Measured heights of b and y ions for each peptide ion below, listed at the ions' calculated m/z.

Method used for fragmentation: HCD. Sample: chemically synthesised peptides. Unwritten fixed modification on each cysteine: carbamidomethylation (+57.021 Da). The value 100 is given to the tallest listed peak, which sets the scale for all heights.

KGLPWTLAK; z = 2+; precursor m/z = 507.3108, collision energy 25
147.113 40 "y_1";
186.124 20 "b_2";
218.150 17 "y_2";
299.208 34 "b_3";
331.234 7 "y_3";
358.211 5 "y_6++";
414.753 4 "y_7++";
432.282 8 "y_4";
582.340 2 "b_5";
618.361 6 "y_5";
683.388 7 "b_6";
715.414 100 "y_6";
796.472 19 "b_7";
828.498 13 "y_7";
867.509 22 "b_8";
885.519 72 "y_8"

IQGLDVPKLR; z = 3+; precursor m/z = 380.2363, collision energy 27
175.119 6 "y_1";
242.150 9 "b_2";
257.179 17 "y_4++";
288.203 4 "y_2";
299.171 5 "b_3";
306.713 14 "y_5++";
364.227 8 "y_6++";
416.298 6 "y_3";
420.769 5 "y_7++";
449.279 49 "y_8++";
513.351 100 "y_4";
527.282 2 "b_5";
612.419 16 "y_5";
727.446 22 "y_6";
840.530 3 "y_7";
897.552 3 "y_8"

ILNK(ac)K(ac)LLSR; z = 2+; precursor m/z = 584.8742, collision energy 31
175.119 8 "y_1";
227.175 23 "b_2";
262.151 26 "y_2";
341.218 6 "b_3";
375.235 23 "y_3";
414.769 11 "y_6++";
454.302 2 "b_7++";
471.790 23 "y_7++";
488.319 27 "y_4";
511.324 6 "b_4";
528.332 18 "y_8++";
658.425 42 "y_5";
681.429 7 "b_5";
794.513 3 "b_6";
828.530 29 "y_6";
942.573 100 "y_7";
1055.657 15 "y_8"

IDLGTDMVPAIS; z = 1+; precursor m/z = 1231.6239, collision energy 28
219.134 11 "y_2";
229.118 7 "b_2";
290.171 3 "y_3";
342.202 5 "b_3";
387.224 90 "y_4";
399.224 4 "b_4";
486.292 20 "y_5";
500.271 6 "b_5";
615.298 23 "b_6";
746.339 83 "b_7";
845.407 100 "b_8";
942.460 2 "b_9";
1013.497 11 "b_10";
1126.581 9 "b_11"

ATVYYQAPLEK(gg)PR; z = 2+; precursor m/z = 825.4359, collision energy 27
173.092 4 "b_2";
175.119 2 "y_1";
272.172 11 "y_2";
435.224 13 "b_4";
514.310 10 "y_3";
598.287 4 "b_5";
608.328 3 "y_9++";
643.352 6 "y_4";
689.854 2 "b_11++";
726.346 2 "b_6";
756.436 2 "y_5";
797.383 8 "b_7";
853.489 100 "y_6";
924.526 50 "y_7";
1052.585 34 "y_8";
1215.648 32 "y_9";
1378.711 13 "y_10"

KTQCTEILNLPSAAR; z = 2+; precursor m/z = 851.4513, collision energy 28
175.119 13 "y_1";
230.150 8 "b_2";
246.156 6 "y_2";
317.193 3 "y_3";
358.208 10 "b_3";
404.225 4 "y_4";
501.278 100 "y_5";
518.239 9 "b_4";
614.362 32 "y_6";
619.287 7 "b_5";
672.851 2 "y_12++";
728.405 72 "y_7";
736.880 11 "y_13++";
748.329 20 "b_6";
787.404 12 "y_14++";
841.489 90 "y_8";
861.413 33 "b_7";
954.573 48 "y_9";
974.498 21 "b_8";
1083.616 39 "y_10";
1088.541 18 "b_9";
1184.663 52 "y_11";
1201.625 38 "b_10";
1344.694 50 "y_12";
1456.746 3 "b_13";
1472.753 23 "y_13";
1527.784 6 "b_14";
1573.800 33 "y_14"

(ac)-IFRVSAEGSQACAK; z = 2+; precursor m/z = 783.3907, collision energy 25
147.113 39 "y_1";
218.150 41 "y_2";
378.181 79 "y_3";
449.218 46 "y_4";
558.340 20 "b_4";
559.285 18 "b_10++";
594.804 33 "b_11++";
645.372 32 "b_5";
716.409 33 "b_6";
721.330 65 "y_7";
845.452 100 "b_7";
902.473 26 "b_8";
989.505 26 "b_9";
1008.441 29 "y_10";
1117.564 35 "b_10";
1188.601 55 "b_11";
1348.631 38 "b_12";
1419.669 44 "b_13"

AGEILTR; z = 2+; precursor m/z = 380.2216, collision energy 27
129.066 38 "b_2";
175.119 18 "y_1";
251.671 5 "y_4++";
258.108 42 "b_3";
276.167 37 "y_2";
371.193 4 "b_4";
389.251 100 "y_3";
502.335 92 "y_4";
631.377 38 "y_5";
688.399 61 "y_6"

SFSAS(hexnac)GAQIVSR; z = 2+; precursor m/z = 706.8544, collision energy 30
175.119 12 "y_1";
235.108 90 "b_2";
262.151 42 "y_2";
322.140 38 "b_3";
361.219 37 "y_3";
474.303 15 "y_4";
602.362 31 "y_5";
673.399 19 "y_6";
730.421 100 "y_7";
1020.532 15 "y_8"

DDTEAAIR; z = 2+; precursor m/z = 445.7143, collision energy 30
175.119 27 "y_1";
231.061 31 "b_2";
288.203 13 "y_2";
330.687 2 "y_6++";
332.109 7 "b_3";
359.240 29 "y_3";
430.277 100 "y_4";
559.320 56 "y_5";
660.367 46 "y_6";
775.394 3 "y_7"

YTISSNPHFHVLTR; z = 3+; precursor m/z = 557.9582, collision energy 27
175.119 2 "y_1";
265.118 17 "b_2";
389.251 2 "y_3";
455.256 3 "y_7++";
488.319 2 "y_4";
503.783 13 "y_8++";
560.804 3 "y_9++";
604.320 15 "y_10++";
625.378 5 "y_5";
647.836 73 "y_11++";
704.378 100 "y_12++";
754.902 31 "y_13++";
772.446 4 "y_6";
909.505 2 "y_7";
1006.558 5 "y_8"